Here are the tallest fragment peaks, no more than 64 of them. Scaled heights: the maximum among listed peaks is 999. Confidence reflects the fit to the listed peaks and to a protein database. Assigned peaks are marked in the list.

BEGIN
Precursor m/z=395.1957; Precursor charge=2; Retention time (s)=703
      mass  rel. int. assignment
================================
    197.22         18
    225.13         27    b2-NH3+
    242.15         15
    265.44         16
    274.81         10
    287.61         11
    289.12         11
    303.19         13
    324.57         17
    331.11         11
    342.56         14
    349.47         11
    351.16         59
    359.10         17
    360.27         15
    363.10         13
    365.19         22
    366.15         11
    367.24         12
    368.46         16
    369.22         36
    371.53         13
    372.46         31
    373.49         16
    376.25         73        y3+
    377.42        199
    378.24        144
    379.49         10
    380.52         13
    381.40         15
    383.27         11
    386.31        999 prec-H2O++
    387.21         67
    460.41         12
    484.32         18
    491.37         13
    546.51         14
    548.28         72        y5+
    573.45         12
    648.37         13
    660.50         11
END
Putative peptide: QLGDSNR
Assignment confidence: 98%
Other contenders: nothing close
Modifications: none
Molecular formula: C30H52N12O13
Monoisotopic mass: 788.3777 Da
Intensity explained: 55%
Cleavages seen: 2 of 6
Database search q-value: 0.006
Protein match: Chromosome partition protein Smc (smc, A0AB74R098)
Precursor neutral mass: 788.377 Da

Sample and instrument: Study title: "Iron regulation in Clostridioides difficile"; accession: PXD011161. The sample material stems from Clostridioides difficile 050-P50-2011. Experimental condition: material: cells (cytoplasmic proteome); genotype: wild type; treatment: high iron; dose: 15 µM iron; time: exponential growth phase; medium: Clostridium difficile minimal medium (CDMM). Enzyme used for proteolysis: trypsin. Mass spectrometer LTQ Orbitrap Elite, fragmentation CID. Low-resolution MS/MS; allow 0.5 m/z on fragment masses.